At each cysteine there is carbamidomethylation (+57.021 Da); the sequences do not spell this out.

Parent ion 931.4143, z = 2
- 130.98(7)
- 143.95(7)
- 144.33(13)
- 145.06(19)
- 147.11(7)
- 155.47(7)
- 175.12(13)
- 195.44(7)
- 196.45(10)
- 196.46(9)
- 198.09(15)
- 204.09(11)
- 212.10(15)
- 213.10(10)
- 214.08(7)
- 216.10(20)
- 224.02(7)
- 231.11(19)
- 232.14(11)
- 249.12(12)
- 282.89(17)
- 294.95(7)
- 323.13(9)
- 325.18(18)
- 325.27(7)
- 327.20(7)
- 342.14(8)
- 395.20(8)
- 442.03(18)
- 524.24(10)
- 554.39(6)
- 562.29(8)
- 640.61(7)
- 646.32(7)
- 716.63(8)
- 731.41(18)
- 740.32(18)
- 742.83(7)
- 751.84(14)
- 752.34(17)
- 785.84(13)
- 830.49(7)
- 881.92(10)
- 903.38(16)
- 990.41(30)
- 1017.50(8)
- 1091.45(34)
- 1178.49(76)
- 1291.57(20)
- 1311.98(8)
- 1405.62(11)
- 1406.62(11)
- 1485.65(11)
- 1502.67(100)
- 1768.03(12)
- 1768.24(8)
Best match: GSSQPNLSTSYSEEYGR [99%]
PTMs: none | Chemical formula: C77H116N22O32 | Monoisotopic mass: 1860.8126 Da | Error: +0.8 ppm | Share of listed intensity explained: 62% | Bond coverage: 13 of 16 | From protein: Epsin 2 (EPN2, A0A671YPJ9) | Organism: Sparus aurata | Stretches of unproven order: G1-S2, S3-Q4, S12-E13
Fragment matches: 145.06 (b(2)+), 175.12 (y(1)+), 198.09 (int SQ-H2O), 212.10 (int PN), 214.08 (b(3)-H2O+), 216.10 (int SQ), 232.14 (y(2)+), 325.18 (int PNL), 342.14 (b(4)-H2O+), 395.20 (y(3)+), 524.24 (y(4)+), 740.32 (y(6)+), 742.83 (y(13)-H2O++), 751.84 (y(13)++), 752.34 (y(13)++ isotope), 903.38 (y(7)+), 990.41 (y(8)+), 1091.45 (y(9)+), 1178.49 (y(10)+), 1291.57 (y(11)+), 1405.62 (y(12)+), 1406.62 (y(12)+ isotope), 1485.65 (y(13)-NH3+), 1502.67 (y(13)+)

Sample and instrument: Origin (species): Sparus aurata. Sample conditions: material: skin mucus; treatment: hypoxia. Proteins were cut into peptides with trypsin. The instrument was Q Exactive.